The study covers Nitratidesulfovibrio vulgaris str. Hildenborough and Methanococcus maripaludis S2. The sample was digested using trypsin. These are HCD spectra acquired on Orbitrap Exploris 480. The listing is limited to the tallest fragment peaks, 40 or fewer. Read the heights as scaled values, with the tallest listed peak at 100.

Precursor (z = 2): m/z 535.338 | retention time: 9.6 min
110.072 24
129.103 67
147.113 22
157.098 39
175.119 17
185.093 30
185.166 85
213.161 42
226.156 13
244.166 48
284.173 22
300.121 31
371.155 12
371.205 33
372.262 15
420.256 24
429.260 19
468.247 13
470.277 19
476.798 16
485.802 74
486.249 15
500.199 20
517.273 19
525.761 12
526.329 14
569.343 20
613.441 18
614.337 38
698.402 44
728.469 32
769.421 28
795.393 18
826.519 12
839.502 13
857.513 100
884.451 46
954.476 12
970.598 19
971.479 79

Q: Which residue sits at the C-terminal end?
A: Lysine, symbol K.

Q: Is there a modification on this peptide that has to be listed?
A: None to report.

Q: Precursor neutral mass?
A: The calculation (m/z − 1.00728) × 2 returns 1068.661 Da.

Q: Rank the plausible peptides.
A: {"VLEDKLKPK": "near certain, 99%"}

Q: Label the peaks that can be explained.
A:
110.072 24 ?
129.103 67 y1-H2O
147.113 22 y1
157.098 39 ?
175.119 17 ?
185.093 30 ?
185.166 85 a2
213.161 42 b2
226.156 13 y2-H2O
244.166 48 y2
284.173 22 ?
300.121 31 ?
371.155 12 ?
371.205 33 ?
372.262 15 y3
420.256 24 y7-H2O++
429.260 19 y7++
468.247 13 ?
470.277 19 ?
476.798 16 y8-H2O++
485.802 74 y8++
486.249 15 ?
500.199 20 ?
517.273 19 ?
525.761 12 ?
526.329 14 precursor-H2O++
569.343 20 ?
613.441 18 y5
614.337 38 ?
698.402 44 ?
728.469 32 y6
769.421 28 ?
795.393 18 ?
826.519 12 ?
839.502 13 y7-H2O
857.513 100 y7
884.451 46 ?
954.476 12 ?
970.598 19 y8
971.479 79 ?

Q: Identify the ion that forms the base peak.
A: The peak at m/z 857.513 is assigned to y7, which represents the last 7 residues (EDKLKPK), charge 1+.

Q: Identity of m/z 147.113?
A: m/z 147.113 is assigned as y1, that is, the last residue (K), charge 1+.

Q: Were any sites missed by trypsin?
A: Yes; the enzyme missed 1, after K5.

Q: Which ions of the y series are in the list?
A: y1, y2, y3, y5, y6, y7 and y8.